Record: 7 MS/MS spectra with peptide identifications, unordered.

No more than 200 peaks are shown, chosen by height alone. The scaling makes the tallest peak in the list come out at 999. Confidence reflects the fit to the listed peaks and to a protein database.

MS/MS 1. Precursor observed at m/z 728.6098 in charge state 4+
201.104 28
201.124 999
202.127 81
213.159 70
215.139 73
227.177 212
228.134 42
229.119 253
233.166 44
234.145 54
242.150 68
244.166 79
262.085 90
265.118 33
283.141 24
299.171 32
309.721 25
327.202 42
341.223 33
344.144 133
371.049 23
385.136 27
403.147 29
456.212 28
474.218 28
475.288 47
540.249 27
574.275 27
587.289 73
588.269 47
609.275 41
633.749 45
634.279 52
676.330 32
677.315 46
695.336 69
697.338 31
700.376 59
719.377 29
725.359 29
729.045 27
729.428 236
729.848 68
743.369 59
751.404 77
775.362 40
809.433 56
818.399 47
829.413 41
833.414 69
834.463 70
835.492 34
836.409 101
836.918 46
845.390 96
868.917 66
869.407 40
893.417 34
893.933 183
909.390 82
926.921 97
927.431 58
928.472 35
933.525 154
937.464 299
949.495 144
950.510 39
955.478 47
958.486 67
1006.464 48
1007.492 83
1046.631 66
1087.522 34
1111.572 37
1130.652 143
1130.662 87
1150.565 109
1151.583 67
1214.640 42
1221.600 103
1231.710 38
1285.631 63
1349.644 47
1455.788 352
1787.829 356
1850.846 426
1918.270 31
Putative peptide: NM(ox)ITGTSQADC(cam)AVLIVAGGVGEFEAGISK
Confidence: high
Other contenders: none
Labelled peaks: 234.145 y2 | 262.085 b2 | 475.288 y5 | 634.279 b6 | 751.404 y7 | 937.464 y9 | 1087.522 y22-NH3²⁺ | 1150.565 y12 | 1221.600 y13

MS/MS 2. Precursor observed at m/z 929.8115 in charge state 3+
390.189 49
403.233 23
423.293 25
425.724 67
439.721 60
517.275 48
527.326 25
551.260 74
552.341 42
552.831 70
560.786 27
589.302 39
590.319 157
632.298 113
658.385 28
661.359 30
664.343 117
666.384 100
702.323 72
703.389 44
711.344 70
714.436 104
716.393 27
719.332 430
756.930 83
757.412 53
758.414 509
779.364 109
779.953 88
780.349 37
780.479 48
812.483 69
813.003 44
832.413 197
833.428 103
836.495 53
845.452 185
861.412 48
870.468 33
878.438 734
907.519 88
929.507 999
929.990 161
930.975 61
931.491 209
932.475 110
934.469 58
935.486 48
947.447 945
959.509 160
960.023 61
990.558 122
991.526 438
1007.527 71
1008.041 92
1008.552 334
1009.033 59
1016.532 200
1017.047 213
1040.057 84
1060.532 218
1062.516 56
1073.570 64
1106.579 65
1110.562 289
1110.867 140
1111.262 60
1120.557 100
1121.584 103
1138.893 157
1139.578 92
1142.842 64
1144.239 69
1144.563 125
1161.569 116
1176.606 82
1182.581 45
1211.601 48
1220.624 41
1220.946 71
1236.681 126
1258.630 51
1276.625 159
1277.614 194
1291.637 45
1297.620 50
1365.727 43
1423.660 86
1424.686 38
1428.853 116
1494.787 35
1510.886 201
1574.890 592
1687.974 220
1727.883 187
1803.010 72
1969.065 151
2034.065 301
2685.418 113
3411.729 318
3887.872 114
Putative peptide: IPVLENLGATLDQFDTIDLSDNEVR
Confidence: high
Other contenders: none
Labelled peaks: 403.233 y3 | 423.293 b4 | 517.275 y4 | 552.341 b5 | 632.298 y5 | 666.384 b6 | 719.332 y6 | 832.413 y7 | 836.495 b8 | 907.519 b9 | 947.447 y8 | 990.558 b10-H2O | 1008.552 b10 | 1060.532 y9 | 1161.569 y10 | 1236.681 b12 | 1276.625 y11 | 1423.660 y12 | 1494.787 b14-NH3 | 1727.883 b16

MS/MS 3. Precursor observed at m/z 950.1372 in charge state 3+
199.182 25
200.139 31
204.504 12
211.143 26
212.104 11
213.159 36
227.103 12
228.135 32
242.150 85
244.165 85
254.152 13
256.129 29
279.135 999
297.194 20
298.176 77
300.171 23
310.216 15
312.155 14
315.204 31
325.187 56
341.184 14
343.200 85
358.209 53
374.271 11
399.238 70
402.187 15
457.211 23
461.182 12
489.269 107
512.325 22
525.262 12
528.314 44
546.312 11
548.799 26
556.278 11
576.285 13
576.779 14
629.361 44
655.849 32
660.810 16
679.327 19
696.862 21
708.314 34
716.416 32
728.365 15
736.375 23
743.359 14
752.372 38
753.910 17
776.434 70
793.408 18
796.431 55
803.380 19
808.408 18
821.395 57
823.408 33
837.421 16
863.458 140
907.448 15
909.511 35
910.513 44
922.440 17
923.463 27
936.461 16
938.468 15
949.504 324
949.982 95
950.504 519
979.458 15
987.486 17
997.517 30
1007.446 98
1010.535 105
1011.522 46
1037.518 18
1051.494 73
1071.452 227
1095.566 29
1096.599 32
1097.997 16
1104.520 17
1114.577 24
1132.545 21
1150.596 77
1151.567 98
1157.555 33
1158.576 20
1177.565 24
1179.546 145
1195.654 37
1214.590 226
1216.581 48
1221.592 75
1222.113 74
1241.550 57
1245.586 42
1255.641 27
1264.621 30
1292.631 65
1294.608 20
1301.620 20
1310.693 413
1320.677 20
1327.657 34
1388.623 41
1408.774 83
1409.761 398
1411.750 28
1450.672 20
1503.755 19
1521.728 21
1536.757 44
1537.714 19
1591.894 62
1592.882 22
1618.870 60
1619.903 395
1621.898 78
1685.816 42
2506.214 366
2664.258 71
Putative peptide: ALGTPGTWEHITEQIGM(ox)FSFTGLNPK
Confidence: very high
Other contenders: none
Labelled peaks: 242.150 b3 | 244.165 y2 | 256.129 int(GTP) | 315.204 a4 | 325.187 b4-H2O | 341.184 y3-NH3 | 343.200 b4 | 358.209 y3 | 528.314 y5 | 629.361 y6 | 708.314 int(PGTWEH) | 728.365 y13²⁺ | 752.372 b14-H2O²⁺ | 776.434 y7 | 837.421 b16-H2O²⁺ | 863.458 y8 | 1010.535 y9 | 1157.555 y10 | 1214.590 y11 | 1264.621 b12 | 1294.608 b24-NH3²⁺ | 1327.657 y12 | 1521.728 b14 | 1685.816 y15 | 2506.214 y22 | 2664.258 y24

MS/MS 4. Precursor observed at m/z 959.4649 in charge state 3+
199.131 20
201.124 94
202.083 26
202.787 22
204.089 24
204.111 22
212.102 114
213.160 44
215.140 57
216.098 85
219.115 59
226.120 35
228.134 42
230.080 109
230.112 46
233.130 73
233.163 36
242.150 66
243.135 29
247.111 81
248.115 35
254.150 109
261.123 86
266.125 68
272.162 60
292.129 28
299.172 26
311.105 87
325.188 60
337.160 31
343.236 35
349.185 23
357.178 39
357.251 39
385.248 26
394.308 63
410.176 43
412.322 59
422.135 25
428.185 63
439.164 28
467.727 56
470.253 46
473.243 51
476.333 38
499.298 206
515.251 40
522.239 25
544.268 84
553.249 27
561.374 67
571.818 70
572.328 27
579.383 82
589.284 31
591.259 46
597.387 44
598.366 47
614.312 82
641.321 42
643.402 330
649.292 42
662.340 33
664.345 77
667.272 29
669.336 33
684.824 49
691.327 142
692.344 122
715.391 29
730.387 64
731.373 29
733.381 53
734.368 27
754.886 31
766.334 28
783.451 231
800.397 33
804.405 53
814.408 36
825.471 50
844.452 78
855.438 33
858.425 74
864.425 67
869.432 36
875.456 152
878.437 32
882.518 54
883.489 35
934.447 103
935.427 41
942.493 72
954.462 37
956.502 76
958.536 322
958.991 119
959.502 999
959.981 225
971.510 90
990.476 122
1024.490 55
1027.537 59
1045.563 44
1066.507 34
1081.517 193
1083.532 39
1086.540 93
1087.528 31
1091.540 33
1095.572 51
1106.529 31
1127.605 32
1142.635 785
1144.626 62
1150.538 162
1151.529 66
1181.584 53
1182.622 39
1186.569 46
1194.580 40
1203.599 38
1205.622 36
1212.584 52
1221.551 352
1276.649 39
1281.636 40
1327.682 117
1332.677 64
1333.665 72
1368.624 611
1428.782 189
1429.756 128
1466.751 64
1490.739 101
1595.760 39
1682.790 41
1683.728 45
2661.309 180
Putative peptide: GAHAGQGLGNAFLSNIFAC(cam)DAIFHMTR
Confidence: very high
Other contenders: none
Labelled peaks: 204.111 y3²⁺ | 228.134 int(GLG) | 266.125 b3 | 299.172 int(QGL) | 337.160 b4 | 467.727 b11²⁺ | 522.239 b6 | 544.268 y4 | 589.284 b13-NH3²⁺ | 641.321 b14²⁺ | 684.824 y11²⁺ | 691.327 y5 | 692.344 b8 | 731.373 b9-H2O | 754.886 b16²⁺ | 804.405 y6 | 855.438 b18-NH3²⁺ | 858.425 y7-NH3 | 875.456 y7 | 934.447 b11 | 935.427 b19-NH3²⁺ | 990.476 y8 | 1081.517 b12 | 1194.580 b13 | 1221.551 y10 | 1281.636 b14 | 1368.624 y11 | 1490.739 b16-H2O | 1595.760 y13 | 1682.790 y14

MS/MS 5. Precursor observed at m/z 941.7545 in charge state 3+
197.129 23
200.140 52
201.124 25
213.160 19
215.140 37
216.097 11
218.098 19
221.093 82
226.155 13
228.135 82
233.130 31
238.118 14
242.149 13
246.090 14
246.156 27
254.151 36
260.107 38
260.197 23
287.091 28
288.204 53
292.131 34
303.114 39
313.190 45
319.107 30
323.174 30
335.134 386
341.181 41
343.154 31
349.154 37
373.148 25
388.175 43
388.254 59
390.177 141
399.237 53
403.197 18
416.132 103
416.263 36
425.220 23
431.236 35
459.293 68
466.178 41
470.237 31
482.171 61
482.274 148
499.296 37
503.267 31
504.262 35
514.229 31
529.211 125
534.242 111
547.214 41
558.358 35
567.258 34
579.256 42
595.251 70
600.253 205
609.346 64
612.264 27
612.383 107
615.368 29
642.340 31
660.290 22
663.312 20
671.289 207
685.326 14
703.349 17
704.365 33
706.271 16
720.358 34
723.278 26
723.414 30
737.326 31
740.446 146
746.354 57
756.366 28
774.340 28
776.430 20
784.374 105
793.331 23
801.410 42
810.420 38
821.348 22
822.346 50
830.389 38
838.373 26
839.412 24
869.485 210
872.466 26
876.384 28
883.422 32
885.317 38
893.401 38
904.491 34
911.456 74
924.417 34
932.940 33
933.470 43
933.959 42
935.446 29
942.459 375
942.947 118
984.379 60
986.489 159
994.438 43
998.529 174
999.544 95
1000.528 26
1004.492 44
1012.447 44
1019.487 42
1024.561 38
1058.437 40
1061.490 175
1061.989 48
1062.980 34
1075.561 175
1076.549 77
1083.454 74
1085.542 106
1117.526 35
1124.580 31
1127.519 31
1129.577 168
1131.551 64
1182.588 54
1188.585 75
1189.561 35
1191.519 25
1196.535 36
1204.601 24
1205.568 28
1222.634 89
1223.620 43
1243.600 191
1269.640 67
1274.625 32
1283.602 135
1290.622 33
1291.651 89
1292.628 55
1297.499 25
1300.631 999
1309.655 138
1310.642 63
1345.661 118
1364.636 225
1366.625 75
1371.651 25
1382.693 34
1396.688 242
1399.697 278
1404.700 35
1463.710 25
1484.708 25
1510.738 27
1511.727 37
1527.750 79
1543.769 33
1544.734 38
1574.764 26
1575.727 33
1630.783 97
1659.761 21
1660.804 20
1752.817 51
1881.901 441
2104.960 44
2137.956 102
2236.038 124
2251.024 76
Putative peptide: (ac)-DEEIAALVVDNGSGM(ox)C(cam)KAGFAGDDAPR
Confidence: high
Other contenders: none
Labelled peaks: 287.091 b2 | 416.132 b3 | 529.211 b4 | 600.253 b5 | 671.289 b6 | 784.374 b7 | 830.389 y8-H2O | 924.417 b17²⁺ | 2104.960 b20-H2O | 2251.024 b22

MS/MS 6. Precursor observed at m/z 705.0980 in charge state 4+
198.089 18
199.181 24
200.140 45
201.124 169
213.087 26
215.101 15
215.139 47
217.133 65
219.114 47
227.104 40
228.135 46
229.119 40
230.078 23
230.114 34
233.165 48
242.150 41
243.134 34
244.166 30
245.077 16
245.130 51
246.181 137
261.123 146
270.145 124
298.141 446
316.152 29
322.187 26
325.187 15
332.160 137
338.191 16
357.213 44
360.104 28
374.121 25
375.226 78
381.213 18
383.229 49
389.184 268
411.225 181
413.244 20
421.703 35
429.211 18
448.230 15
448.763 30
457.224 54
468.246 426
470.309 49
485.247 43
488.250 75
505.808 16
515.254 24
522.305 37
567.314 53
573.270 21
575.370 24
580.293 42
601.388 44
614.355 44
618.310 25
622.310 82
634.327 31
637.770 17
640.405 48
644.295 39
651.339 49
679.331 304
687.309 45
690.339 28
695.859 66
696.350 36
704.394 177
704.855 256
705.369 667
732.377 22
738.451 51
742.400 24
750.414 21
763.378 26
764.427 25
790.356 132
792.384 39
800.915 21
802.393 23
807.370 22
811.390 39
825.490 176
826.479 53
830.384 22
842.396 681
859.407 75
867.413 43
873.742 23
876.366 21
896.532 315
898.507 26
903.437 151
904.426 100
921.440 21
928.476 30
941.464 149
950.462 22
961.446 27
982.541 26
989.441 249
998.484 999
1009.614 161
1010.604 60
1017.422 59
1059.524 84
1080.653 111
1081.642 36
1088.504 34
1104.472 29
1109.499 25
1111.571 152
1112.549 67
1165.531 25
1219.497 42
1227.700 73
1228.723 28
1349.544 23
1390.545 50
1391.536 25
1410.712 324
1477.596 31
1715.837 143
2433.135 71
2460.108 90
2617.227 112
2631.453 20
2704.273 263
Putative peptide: LSDVDRDGMLDDEEFALASHLIEVK
Confidence: very high
Other contenders: none
Labelled peaks: 201.124 b2 | 246.181 y2 | 298.141 b3-H2O | 316.152 b3 | 357.213 y3-H2O | 360.104 int(DDE) | 374.121 int(DEE) | 375.226 y3 | 413.244 y7²⁺ | 448.763 y8²⁺ | 601.388 y5 | 614.355 y11²⁺ | 738.451 y6 | 763.378 y20³⁺ | 800.915 y14²⁺ | 825.490 y7 | 896.532 y8 | 961.446 b17²⁺ | 989.441 b9 | 1009.614 y9 | 1080.653 y10 | 1165.531 b21²⁺ | 1227.700 y11 | 1715.837 y15 | 2617.227 y23 | 2704.273 y24

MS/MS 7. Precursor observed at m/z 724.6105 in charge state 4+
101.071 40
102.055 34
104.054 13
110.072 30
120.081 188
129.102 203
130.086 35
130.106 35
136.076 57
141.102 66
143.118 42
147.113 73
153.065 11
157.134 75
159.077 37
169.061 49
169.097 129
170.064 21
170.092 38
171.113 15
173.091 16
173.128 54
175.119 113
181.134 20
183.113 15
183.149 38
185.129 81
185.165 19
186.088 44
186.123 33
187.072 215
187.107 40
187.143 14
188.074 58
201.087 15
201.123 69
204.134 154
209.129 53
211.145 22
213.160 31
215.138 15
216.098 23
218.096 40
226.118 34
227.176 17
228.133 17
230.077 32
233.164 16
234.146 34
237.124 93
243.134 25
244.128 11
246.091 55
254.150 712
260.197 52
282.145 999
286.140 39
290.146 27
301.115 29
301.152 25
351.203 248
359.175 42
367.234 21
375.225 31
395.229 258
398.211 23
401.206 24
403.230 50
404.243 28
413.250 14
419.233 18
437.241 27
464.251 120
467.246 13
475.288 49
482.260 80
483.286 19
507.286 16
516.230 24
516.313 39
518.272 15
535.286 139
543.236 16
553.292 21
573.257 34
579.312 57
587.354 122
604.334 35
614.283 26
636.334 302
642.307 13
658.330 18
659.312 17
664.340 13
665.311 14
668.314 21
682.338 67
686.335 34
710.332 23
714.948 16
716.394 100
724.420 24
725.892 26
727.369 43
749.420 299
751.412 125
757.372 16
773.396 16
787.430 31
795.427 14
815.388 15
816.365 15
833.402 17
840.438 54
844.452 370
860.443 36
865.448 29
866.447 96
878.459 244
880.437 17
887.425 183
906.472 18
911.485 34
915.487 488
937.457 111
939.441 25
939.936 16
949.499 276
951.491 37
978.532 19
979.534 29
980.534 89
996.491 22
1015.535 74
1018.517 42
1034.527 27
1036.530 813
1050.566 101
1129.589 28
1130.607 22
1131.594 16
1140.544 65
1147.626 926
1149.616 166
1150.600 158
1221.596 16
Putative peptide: NMITGTSQADC(cam)AVLIVAGGVGEFEAGISK
Confidence: high
Other contenders: none
Labelled peaks: 101.071 imm(Q) | 102.055 imm(E) | 104.054 imm(M) | 120.081 imm(F) | 129.102 y1-H2O | 130.086 y1-NH3 | 130.106 y1-H2O 13C | 147.113 y1 | 218.096 a2 | 234.146 y2 | 246.091 b2 | 359.175 b3 | 404.243 y4 | 475.288 y5 | 604.334 y6 | 751.412 y7 | 815.388 b8-H2O | 816.365 b8-NH3 | 880.437 y8 | 937.457 y9 | 996.491 y20²⁺ | 1018.517 y10-H2O | 1036.530 y10 | 1221.596 y13

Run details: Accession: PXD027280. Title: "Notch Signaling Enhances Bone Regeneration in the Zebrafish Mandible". Source species: Danio rerio. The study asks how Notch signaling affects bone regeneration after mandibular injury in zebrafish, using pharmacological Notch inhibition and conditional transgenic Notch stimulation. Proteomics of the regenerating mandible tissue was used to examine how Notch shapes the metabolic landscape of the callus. Protein cleavage by trypsin. Instrument of acquisition: Q Exactive HF. Note that fragments of known charge are reported as if singly charged.